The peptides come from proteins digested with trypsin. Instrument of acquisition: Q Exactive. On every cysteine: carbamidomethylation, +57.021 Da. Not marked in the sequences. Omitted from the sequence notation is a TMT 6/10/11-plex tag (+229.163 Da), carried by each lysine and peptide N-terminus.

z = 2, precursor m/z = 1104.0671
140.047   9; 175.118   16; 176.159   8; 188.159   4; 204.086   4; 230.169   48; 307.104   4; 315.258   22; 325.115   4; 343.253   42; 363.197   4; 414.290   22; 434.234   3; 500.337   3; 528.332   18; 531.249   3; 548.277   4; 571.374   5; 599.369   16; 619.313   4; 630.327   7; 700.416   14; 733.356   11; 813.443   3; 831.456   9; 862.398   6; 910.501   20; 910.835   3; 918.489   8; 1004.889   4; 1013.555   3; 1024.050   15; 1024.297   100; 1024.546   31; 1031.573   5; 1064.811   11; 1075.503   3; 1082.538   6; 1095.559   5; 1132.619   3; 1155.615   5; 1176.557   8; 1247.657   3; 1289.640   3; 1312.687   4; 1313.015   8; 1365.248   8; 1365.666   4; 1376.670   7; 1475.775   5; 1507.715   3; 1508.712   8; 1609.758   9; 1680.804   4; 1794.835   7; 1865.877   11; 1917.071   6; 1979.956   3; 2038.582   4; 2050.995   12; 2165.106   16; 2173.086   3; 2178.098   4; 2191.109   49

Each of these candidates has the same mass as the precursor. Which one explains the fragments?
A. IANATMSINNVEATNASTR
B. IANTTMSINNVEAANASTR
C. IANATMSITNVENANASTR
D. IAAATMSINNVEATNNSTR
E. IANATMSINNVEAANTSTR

Answer: C (IANATMSITNVENANASTR).

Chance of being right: 0.99
Ions assigned: 175.118 is y(1), 230.169 is intact tag, 315.258 is a(1), 343.253 is b(1), 363.197 is y(3), 414.290 is b(2), 434.234 is y(4), 500.337 is a(3), 528.332 is b(3), 531.249 is y(5)-NH3, 548.277 is y(5), 571.374 is a(4), 599.369 is b(4), 619.313 is y(6), 700.416 is b(5), 733.356 is y(7), 813.443 is b(6)-H2O, 831.456 is b(6), 862.398 is y(8), 918.489 is b(7), 1013.555 is b(8)-H2O, 1031.573 is b(8), 1075.503 is y(10), 1095.559 is precursor-NH3^2+, 1132.619 is b(9), 1176.557 is y(11), 1289.640 is y(12), 1376.670 is y(13), 1507.715 is y(14)